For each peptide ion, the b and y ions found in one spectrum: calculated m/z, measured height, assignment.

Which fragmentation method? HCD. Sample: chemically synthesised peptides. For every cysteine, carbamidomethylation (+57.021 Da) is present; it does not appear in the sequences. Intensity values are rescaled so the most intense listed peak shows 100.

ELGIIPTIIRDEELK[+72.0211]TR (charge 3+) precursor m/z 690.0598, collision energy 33
    175.119,"38" y1
    243.134,"5" b2
    276.167,"2" y2
    300.155,"6" b3
    413.239,"3" b4
    589.367,"3" y4
    672.878,"3" y10^2
    718.409,"2" y5
    723.402,"6" y11^2
    771.928,"100" y12^2
    828.470,"38" y13^2
    847.452,"2" y6
    913.523,"48" y15^2
    962.479,"2" y7

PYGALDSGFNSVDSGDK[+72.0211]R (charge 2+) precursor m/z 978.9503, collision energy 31
    175.119,"20" y1
    261.123,"31" b2
    318.145,"67" b3
    375.235,"100" y2
    389.182,"48" b4
    490.262,"6" y3
    547.283,"26" y4
    617.293,"34" b6
    627.291,"2" y11^2
    634.315,"68" y5
    704.325,"5" b7
    728.321,"8" y13^2
    749.342,"30" y6
    761.346,"4" b8
    848.411,"2" y7
    848.892,"4" y16^2
    930.424,"9" y17^2
    935.443,"36" y8
    1049.486,"13" y9
    1253.576,"27" y11
    1323.585,"2" b13
    1340.608,"42" y12
    1455.635,"35" y13
    1467.639,"3" b15
    1568.719,"5" y14
    1639.756,"1" y15
    1696.777,"8" y16
    1859.841,"1" y17

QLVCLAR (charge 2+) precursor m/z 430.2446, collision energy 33
    175.119,"56" y1
    242.150,"11" b2
    246.156,"21" y2
    260.139,"4" y4^2
    309.673,"3" y5^2
    341.218,"2" b3
    359.240,"26" y3
    366.215,"5" y6^2
    501.249,"1" b4
    519.271,"100" y4
    618.339,"99" y5
    731.423,"12" y6

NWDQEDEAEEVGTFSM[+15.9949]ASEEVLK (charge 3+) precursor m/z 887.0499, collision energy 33
    147.113,"80" y1
    260.197,"63" y2
    301.130,"47" b2
    359.265,"31" y3
    488.308,"32" y4
    544.215,"21" b4
    617.350,"15" y5
    673.258,"16" b5
    704.383,"70" y6
    775.420,"50" y7
    788.285,"17" b6
    917.327,"29" b7
    922.455,"35" y8
    988.364,"53" b8
    1009.487,"100" y9
    1117.407,"35" b9
    1156.555,"47" y10
    1246.449,"44" b10
    1314.625,"75" y12

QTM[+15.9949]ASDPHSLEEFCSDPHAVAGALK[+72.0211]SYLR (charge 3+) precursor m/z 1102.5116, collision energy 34
    175.119,"100" y1
    538.298,"26" y4
    979.557,"49" y8
    1050.594,"62" y9
    1149.663,"69" y10
    1220.700,"67" y11
    1454.811,"67" y13

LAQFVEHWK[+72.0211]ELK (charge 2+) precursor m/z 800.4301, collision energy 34
    147.113,"83" y1
    185.128,"66" b2
    260.197,"69" y2
    313.187,"100" b3
    389.239,"25" y3
    456.751,"12" y6^2
    460.255,"21" b4
    506.256,"12" b8^2
    521.272,"6" y7^2
    559.324,"6" b5
    570.806,"7" y8^2
    589.356,"58" y4
    644.340,"21" y9^2
    688.366,"8" b6
    708.370,"11" y10^2
    743.888,"28" y11^2
    775.435,"86" y5
    825.425,"28" b7
    912.494,"90" y6
    1011.505,"23" b8
    1041.536,"86" y7
    1140.605,"74" y8
    1211.621,"22" b9
    1287.673,"72" y9
    1340.663,"40" b10
    1415.732,"11" y10
    1453.747,"8" b11
    1486.769,"7" y11

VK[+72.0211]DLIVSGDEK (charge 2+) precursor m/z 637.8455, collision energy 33
    147.113,"20" y1
    276.155,"22" y2
    300.192,"51" b2
    391.182,"5" y3
    415.219,"48" b3
    448.204,"14" y4
    528.303,"15" b4
    535.236,"57" y5
    588.311,"23" y10^2
    634.304,"63" y6
    641.387,"7" b5
    747.388,"36" y7
    860.472,"33" y8
    975.499,"100" y9
    1175.615,"16" y10

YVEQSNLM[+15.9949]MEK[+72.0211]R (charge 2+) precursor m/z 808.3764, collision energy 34
    175.119,"100" y1
    263.139,"23" b2
    375.235,"19" y2
    635.318,"18" y4
    782.354,"24" y5
    1096.513,"24" y8

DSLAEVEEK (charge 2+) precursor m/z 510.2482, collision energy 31
    147.113,"24" y1
    203.066,"34" b2
    276.155,"19" y2
    316.150,"9" b3
    317.158,"4" y5^2
    387.187,"13" b4
    405.198,"11" y3
    409.219,"6" y7^2
    504.266,"28" y4
    516.230,"2" b5
    615.298,"10" b6
    633.309,"54" y5
    704.346,"100" y6
    744.341,"3" b7
    817.430,"32" y7
    873.384,"1" b8
    904.462,"1" y8

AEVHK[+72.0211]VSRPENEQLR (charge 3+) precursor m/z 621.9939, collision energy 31
    175.119,"98" y1
    201.087,"70" b2
    288.203,"2" y2
    300.155,"5" b3
    437.214,"9" b4
    443.225,"3" y7^2
    490.270,"26" b8^2
    521.275,"10" y8^2
    545.304,"2" y4
    564.791,"14" y9^2
    603.317,"11" b10^2
    614.326,"78" y10^2
    637.330,"6" b5
    659.347,"6" y5
    714.384,"100" y11^2
    736.399,"1" b6
    782.913,"73" y12^2
    788.889,"3" b13^2
    832.447,"59" y13^2
    896.969,"1" y14^2